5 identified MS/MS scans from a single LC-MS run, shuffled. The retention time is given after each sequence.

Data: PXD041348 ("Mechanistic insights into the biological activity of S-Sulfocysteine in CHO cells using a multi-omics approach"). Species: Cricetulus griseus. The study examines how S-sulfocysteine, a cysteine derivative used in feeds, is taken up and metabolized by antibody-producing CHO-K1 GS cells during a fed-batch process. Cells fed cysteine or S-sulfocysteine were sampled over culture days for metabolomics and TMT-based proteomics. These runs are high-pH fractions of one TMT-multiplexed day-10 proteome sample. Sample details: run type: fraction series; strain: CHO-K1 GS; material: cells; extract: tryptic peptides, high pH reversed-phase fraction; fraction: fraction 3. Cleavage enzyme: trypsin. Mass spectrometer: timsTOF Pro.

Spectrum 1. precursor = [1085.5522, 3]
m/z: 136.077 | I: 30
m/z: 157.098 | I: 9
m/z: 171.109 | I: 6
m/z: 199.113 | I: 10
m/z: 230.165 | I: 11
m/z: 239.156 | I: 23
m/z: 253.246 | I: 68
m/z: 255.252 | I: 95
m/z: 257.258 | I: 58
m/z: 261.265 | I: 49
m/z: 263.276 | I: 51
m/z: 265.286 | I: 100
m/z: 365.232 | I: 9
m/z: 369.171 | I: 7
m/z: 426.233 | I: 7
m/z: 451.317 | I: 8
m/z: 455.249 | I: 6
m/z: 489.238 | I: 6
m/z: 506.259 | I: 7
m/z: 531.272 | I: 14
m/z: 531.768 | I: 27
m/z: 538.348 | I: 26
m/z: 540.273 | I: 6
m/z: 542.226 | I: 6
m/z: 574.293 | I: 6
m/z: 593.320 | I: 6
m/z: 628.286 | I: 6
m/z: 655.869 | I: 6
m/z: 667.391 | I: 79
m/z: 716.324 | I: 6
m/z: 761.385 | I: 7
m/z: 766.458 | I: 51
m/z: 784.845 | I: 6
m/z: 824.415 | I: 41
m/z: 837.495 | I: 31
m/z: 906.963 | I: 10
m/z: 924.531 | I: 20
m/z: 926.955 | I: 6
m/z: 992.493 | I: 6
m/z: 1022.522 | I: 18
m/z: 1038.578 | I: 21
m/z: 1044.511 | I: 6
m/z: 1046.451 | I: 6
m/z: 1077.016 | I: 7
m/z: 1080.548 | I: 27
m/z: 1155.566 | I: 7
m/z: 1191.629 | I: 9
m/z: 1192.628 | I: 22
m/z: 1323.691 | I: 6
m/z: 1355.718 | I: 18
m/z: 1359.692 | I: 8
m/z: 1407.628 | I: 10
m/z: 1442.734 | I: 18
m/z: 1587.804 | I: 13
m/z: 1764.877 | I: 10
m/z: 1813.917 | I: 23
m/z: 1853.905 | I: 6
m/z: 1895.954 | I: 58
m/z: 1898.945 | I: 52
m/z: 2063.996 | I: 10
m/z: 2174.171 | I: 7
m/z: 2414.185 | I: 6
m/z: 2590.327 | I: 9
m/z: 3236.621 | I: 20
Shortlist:
1. [+304.2071]-QYNNPTGLYSPENISSFNSAVESK[+304.2071] (firm, 99%)
Fragment assignments:
667.391: y3
1895.954: b14
766.458: y4
824.415: b4
837.495: y5
136.077: immonium Y
538.348: y2
1192.628: b8
1038.578: y7
924.531: y6
1022.522: b6
1442.734: b10
1764.877: b13-H2O
906.963: y14²⁺
1359.692: y10
451.317: y1
628.286: int(PENISS)
593.320: y8²⁺
2414.185: y20-NH3
Recorded at 128.6 min

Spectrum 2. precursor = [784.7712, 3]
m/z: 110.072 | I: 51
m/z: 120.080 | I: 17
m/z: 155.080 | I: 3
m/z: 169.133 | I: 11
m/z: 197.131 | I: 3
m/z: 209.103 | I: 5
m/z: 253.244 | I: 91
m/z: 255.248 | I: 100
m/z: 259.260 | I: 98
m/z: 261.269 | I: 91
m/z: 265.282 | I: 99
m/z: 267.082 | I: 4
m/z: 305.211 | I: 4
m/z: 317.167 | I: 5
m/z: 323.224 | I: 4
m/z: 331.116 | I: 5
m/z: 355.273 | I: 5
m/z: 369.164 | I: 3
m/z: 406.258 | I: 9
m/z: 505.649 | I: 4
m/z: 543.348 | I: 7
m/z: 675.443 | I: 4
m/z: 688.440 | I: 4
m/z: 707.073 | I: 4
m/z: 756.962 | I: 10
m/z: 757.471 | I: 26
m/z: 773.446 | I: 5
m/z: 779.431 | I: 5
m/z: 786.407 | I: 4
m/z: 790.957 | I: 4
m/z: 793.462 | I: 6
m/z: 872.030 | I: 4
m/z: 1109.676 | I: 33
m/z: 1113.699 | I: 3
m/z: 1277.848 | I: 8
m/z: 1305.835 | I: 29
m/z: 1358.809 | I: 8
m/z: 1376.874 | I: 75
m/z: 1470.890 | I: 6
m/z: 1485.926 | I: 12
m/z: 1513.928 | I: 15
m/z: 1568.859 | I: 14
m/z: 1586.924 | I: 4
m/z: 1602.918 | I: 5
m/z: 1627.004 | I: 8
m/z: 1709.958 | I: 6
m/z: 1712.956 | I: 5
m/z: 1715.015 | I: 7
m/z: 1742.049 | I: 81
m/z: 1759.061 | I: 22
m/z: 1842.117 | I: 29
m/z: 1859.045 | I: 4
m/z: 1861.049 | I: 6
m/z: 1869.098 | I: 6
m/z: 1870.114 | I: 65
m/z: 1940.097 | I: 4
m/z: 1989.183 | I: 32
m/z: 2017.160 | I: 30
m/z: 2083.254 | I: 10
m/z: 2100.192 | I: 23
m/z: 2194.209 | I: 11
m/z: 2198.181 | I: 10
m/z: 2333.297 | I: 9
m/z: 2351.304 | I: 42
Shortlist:
1. [+304.2071]-TIGTK[+304.2071]PVAHIDQFTTD (good, 90%)
Fragment assignments:
1742.049: b11
1376.874: b8
1870.114: b12
110.072: immonium H
1989.183: a13
2017.160: b13
1305.835: b7
757.471: b9²⁺
2100.192: b14-H2O
120.080: immonium F
1513.928: b9
1485.926: a9
406.258: b1
1627.004: b10
1277.848: a7
305.211: cleaved tag
Recorded at 102.3 min

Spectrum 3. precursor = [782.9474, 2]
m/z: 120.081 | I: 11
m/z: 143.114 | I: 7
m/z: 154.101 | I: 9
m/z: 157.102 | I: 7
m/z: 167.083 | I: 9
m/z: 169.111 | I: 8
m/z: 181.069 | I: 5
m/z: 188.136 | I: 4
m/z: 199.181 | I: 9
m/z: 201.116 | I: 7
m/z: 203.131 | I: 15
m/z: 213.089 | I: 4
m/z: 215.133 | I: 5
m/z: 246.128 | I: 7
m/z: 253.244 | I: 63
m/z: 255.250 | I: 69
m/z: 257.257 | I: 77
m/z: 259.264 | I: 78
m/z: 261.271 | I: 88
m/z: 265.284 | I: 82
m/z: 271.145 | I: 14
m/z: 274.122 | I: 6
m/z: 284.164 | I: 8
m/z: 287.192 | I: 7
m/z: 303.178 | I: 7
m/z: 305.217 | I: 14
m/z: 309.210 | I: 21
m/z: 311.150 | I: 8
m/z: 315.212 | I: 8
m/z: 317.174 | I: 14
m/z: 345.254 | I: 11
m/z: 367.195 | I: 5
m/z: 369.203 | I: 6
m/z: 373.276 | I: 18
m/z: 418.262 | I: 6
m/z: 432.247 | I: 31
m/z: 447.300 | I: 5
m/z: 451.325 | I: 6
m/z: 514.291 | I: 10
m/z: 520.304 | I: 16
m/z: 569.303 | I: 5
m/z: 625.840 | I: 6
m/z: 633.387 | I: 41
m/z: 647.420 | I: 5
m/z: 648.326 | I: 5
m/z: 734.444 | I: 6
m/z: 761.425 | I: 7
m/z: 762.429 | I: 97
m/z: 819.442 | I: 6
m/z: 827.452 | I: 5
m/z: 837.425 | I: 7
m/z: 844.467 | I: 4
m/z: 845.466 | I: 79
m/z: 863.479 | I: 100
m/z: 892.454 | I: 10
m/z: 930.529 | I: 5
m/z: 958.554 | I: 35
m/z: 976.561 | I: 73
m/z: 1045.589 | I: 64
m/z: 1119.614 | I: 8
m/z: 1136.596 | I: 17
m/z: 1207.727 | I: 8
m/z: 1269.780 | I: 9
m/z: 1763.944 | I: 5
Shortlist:
1. [+304.2071]-QSLETIC[+57.0215]LLLA (firm, 98%)
Fragment assignments:
863.479: b5
762.429: b4
845.466: b5-H2O
976.561: b6
1045.589: y9
633.387: b3
958.554: b6-H2O
1136.596: b7
520.304: b2
Recorded at 170.2 min

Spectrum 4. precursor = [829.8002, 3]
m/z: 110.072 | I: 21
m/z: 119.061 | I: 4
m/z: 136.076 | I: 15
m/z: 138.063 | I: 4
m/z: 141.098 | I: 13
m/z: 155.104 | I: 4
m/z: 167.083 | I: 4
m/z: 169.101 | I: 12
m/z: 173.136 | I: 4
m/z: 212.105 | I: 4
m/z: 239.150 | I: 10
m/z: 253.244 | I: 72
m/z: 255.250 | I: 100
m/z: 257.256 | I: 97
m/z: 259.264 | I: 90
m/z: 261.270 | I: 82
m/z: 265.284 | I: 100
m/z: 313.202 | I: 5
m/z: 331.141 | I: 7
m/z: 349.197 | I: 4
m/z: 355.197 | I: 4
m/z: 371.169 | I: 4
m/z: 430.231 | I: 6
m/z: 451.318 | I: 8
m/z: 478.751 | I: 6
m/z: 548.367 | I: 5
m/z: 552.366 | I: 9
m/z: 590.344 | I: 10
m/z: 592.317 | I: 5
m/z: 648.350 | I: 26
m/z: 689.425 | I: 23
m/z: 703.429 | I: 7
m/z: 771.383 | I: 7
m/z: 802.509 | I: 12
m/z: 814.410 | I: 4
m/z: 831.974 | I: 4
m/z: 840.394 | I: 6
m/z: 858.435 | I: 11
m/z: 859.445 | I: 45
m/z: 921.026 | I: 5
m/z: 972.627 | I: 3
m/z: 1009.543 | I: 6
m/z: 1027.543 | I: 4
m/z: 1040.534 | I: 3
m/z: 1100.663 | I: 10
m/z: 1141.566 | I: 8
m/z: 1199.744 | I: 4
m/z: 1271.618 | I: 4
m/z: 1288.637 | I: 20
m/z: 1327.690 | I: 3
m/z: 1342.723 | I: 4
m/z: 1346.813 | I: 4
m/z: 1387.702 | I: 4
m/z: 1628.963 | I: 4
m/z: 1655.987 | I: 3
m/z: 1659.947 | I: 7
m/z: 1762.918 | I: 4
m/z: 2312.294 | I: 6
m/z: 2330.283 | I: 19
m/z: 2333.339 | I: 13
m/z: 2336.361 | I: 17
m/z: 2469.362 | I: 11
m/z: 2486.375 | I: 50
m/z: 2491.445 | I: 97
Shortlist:
1. [+304.2071]-EVDPNPANFVGAGIIHTK[+304.2071] (firm, 99%)
Fragment assignments:
859.445: b5
648.350: b3
689.425: y3
110.072: immonium H
1288.637: b9
802.509: y4
1100.663: y8
552.366: y2
1141.566: b8
451.318: y1
1009.543: b7-H2O
1199.744: y9
1346.813: y10
1628.963: y13
1387.702: b10
1027.543: b7
1271.618: b9-NH3
972.627: y6
Recorded at 123.3 min

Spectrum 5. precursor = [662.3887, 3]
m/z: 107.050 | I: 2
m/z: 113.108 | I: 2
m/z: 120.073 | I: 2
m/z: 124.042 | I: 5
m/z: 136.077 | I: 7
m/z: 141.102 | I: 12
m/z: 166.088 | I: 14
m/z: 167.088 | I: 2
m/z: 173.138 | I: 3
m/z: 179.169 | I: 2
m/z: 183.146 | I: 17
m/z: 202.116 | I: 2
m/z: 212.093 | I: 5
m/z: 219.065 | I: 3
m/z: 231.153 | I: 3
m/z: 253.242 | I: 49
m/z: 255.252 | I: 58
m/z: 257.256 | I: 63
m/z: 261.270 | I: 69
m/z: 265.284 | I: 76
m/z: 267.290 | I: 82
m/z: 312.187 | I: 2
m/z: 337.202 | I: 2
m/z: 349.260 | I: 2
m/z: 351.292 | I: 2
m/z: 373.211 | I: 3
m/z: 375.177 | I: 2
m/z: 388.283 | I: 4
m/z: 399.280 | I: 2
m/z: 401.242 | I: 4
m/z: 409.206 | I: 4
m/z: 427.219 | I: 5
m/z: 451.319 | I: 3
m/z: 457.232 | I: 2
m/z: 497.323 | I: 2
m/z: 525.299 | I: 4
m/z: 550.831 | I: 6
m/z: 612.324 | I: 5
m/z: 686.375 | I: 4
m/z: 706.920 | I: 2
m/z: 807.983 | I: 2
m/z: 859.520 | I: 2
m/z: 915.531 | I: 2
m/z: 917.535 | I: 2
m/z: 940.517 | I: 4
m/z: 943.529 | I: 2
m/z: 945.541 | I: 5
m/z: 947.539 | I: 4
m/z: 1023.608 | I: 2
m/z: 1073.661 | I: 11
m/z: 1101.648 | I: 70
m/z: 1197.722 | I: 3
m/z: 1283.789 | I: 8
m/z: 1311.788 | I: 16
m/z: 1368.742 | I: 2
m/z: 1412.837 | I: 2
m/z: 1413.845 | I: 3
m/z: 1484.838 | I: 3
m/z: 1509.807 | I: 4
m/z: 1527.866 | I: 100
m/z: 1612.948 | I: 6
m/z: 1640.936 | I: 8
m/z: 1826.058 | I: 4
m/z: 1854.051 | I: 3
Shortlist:
1. [+304.2071]-GYSGK[+304.2071]PITDIVNI (firm, 98%)
Fragment assignments:
1527.866: b9
1101.648: b5
1311.788: b7
1073.661: a5
1283.789: a7
1640.936: b10
136.077: immonium Y
1612.948: a10
427.219: int(PITD)
612.324: b3
525.299: b2
1826.058: a12
1854.051: b12
1413.845: b8 iso1
706.920: b8²⁺
1412.837: b8
Recorded at 133.3 min